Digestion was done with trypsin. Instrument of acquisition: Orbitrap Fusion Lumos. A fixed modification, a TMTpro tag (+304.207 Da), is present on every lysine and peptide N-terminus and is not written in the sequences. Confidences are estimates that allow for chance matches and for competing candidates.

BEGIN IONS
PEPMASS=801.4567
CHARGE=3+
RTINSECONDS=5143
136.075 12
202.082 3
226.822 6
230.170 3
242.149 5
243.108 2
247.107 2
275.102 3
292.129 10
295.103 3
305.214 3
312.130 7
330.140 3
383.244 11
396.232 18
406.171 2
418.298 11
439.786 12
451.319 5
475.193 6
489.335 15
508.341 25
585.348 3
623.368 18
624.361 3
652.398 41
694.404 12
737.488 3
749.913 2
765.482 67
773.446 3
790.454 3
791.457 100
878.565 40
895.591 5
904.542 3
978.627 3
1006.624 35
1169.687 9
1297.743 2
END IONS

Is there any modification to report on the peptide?
No, none.

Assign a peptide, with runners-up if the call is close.
LAYLLQYQNSIPADGK
Confidence: very high
Alternative assignments: none in contention

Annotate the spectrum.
[(791.457, "y5"), (765.482, "b4"), (652.398, "b3"), (878.565, "b5"), (1006.624, "b6"), (508.341, "y2"), (396.232, "y5^2+"), (623.368, "y3"), (489.335, "b2"), (694.404, "y4"), (136.075, "Imm-Y"), (418.298, "b1"), (292.129, "int. QY"), (1169.687, "b7"), (312.130, "int. QNS-18"), (242.149, "int. LQ"), (451.319, "y1"), (202.082, "int. NS"), (773.446, "y5-18"), (737.488, "a4"), (305.214, "whole tag"), (978.627, "a6"), (904.542, "y6"), (330.140, "int. QNS"), (243.108, "int. QN"), (1297.743, "b8"), (406.171, "int. YQN")]

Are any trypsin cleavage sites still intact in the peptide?
Count: 0.

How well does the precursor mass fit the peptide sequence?
The calculated m/z comes out at 801.4574, for an error of -0.8 ppm.

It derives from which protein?
YdiY protein (ydiY, Q6MRC5), residues 209 to 224.